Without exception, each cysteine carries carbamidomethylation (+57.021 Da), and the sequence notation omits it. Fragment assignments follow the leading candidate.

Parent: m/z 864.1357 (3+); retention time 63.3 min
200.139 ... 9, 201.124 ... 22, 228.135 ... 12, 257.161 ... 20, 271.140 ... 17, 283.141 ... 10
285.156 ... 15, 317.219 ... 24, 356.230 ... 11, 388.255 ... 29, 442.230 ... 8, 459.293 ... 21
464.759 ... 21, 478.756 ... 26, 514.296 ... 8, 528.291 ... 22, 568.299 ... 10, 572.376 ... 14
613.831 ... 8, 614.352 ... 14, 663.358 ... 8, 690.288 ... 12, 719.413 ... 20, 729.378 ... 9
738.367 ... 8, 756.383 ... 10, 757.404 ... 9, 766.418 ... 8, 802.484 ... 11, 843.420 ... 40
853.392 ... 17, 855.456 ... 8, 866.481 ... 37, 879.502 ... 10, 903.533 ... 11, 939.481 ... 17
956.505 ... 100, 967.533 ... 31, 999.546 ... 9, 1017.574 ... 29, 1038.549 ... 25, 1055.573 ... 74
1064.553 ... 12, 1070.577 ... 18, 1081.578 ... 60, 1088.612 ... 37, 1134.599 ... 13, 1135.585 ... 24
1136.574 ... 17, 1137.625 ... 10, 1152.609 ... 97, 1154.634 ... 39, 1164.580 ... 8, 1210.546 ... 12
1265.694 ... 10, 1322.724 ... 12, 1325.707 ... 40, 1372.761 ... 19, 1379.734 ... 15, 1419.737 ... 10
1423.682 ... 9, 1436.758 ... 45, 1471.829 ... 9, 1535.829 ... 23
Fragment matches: 200.139 int(NL-28), 201.124 b2, 228.135 int(NL), 271.140 int(VGGG), 285.156 int(GGGI), 317.219 y3, 388.255 y4, 442.230 int(VDNL), 459.293 y5, 478.756 b9^2, 528.291 b10^2, 568.299 y11-17^2, 572.376 y6, 614.352 b6, 663.358 b14^2, 719.413 y7, 729.378 b7, 802.484 y8-64, 843.420 b8, 866.481 y8, 903.533 y9-64, 939.481 b9-17, 956.505 b9, 967.533 y9, 1017.574 y10-64, 1055.573 b10, 1064.553 y10-17, 1081.578 y10, 1088.612 y11-64, 1134.599 y11-18, 1135.585 y11-17, 1137.625 b11-17, 1152.609 y11, 1154.634 b11, 1265.694 y12, 1322.724 y13, 1325.707 b14, 1372.761 y15-64, 1379.734 y14, 1419.737 y15-17, 1436.758 y15, 1471.829 y16-64, 1535.829 y16
Candidates:
- SLADKVDNLVVGGGIANTFM[Oxidation]LAAGLK (firm)
Modifications: oxidation on M20
Elemental formula: C114H192N30O36S
Monoisotopic mass: 2589.3836 Da
Explained intensity: 81%
Bond coverage: 19 of 25
Taxon: Cupriavidus necator
Observed mass: 2589.385 Da
Order not fixed by the main ion series: S1-L2, A3-V6, G24-K26

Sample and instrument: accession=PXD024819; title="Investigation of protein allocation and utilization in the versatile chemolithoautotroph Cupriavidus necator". Sampled organism(s): Cupriavidus necator H16. Sample conditions: strain: H16 (DSM 428); genome: GCA_000009285.2; material: whole cells; setting: chemostat steady state; medium: minimal medium, ammonium limitation (fructose carbon source); dilution rate: 0.25 per hour. The digestion used trypsin. Acquisition: HCD on Q Exactive HF.